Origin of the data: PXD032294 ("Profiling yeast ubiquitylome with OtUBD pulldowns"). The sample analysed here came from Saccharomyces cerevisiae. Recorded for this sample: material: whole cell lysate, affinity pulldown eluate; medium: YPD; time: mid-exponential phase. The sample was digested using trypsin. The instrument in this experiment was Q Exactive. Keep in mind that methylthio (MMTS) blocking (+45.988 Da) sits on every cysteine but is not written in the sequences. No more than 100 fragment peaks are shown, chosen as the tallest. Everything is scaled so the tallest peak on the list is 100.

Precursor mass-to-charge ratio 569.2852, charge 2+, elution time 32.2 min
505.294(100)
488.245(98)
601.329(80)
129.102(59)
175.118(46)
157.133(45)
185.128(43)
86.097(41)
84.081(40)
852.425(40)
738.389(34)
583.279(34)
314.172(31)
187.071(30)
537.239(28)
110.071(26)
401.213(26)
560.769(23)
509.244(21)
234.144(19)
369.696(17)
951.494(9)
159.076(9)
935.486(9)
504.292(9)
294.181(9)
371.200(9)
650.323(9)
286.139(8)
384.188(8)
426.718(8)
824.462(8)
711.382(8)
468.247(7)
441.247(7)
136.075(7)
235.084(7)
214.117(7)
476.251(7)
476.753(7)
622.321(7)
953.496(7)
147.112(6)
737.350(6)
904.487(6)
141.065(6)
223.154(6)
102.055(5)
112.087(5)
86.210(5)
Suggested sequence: GEVNHISPER
Match probability: 0.99
Elemental formula: C47H76N16O17
Monoisotopic mass: 1136.5574 Da
Precursor error: -1.4 ppm
Matched intensity: 55%
From protein: tRNA-dihydrouridine(47) synthase [NAD(P)(+)] (DUS3, Q06053)
Residues: 187-196
Species: Saccharomyces cerevisiae
Order not shown by the fragments: G1-E2, P8-E9
Peak identities: 86.097 imm L/I, 102.055 imm E, 110.071 imm H, 112.087 imm R-NH3, 159.076 a2, 175.118 y1, 187.071 b2, 214.117 int(VN), 286.139 b3, 369.696 y6 2+, 384.188 y3-NH3, 401.213 y3, 426.718 y7 2+, 476.251 y8 2+, 476.753 y8 2+ isotope, 488.245 y4, 509.244 a5, 537.239 b5, 560.769 parent-NH3 2+, 601.329 y5, 650.323 b6, 737.350 b7, 738.389 y6, 852.425 y7, 951.494 y8